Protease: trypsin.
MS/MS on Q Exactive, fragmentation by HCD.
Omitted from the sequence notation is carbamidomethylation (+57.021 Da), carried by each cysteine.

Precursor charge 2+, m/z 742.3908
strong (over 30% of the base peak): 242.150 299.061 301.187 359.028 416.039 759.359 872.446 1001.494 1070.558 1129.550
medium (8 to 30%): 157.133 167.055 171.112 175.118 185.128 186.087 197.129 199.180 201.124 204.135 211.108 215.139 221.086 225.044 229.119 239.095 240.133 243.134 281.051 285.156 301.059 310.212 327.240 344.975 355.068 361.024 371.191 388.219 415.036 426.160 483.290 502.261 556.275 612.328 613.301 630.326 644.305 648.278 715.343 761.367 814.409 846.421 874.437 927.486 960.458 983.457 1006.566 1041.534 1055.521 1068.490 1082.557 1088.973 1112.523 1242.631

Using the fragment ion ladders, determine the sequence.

The precursor at m/z 742.3908 with charge 2+ has a neutral mass of 1482.767 Da.

y series, reading in from the C-terminus, initial value water plus a proton (19.018):
y2 204.135: +185.117 = maybe G + K; order not shown
y3 301.187: +97.052 = P
y4 388.219: +87.032 = S
y5 502.261: +114.042 = N
y6 630.326: +128.065 = Q
y7 759.359: +129.033 = E
y8 872.446: +113.087 = L/I
y9 1001.494: +129.048 = E
y10 1129.550: +128.056 = Q
y11 1242.631: +113.081 = L/I
Gap between the last y ion and the whole peptide (MH+): 241.14 = maybe L/I + Q; order not shown

For the b series, read from the N-terminus and start from a proton (1.007):
b2 171.112: +170.105 = maybe A + V, or G + L/I; order not shown
b3 242.150: +71.038 = A
b5 483.290: +241.140 = maybe L/I + Q; order not shown
b6 612.328: +129.038 = E

From these steps alone: <gap 170.105>ALQELEQNSP<gap 185.117>. L = Leu or Ile.

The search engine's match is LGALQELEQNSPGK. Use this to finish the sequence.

170.105 Da is LG, whose residues add up to 170.106.
185.117 Da is GK, whose residues add up to 185.116.
Total: 1482.768 Da calculated, 1482.767 Da from the precursor.

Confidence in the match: confident
Peaks accounted for: 204.135 [y2]; 301.187 [y3]; 388.219 [y4]; 502.261 [y5]; 630.326 [y6]; 759.359 [y7]; 872.446 [y8]; 1001.494 [y9]; 1129.550 [y10]; 1242.631 [y11]; 171.112 [b2]; 242.150 [b3]; 483.290 [b5]; 612.328 [b6]; 371.191 [y4-NH3]; 613.301 [y6-NH3]; 1112.523 [y10-NH3]; 556.275 [y10-H2O 2+]